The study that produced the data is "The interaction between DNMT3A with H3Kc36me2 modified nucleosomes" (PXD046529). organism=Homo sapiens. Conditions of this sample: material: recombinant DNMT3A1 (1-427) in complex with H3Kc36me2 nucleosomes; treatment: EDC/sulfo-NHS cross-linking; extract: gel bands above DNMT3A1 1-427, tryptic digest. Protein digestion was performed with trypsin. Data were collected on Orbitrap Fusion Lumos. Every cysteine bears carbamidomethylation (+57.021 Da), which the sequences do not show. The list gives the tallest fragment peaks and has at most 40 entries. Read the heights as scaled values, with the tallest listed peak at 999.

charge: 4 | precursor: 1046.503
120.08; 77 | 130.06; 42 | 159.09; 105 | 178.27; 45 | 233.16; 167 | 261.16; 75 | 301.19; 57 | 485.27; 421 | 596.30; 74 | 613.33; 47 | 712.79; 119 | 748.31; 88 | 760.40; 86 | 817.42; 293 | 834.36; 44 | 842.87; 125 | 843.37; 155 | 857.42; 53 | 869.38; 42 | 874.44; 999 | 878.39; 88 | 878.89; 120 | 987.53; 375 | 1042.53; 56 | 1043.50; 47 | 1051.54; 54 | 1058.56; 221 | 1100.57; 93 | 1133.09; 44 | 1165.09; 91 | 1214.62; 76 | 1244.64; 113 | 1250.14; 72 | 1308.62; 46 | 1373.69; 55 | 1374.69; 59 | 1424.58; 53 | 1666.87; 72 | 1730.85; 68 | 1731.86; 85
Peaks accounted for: nothing assigned
Candidates: unassigned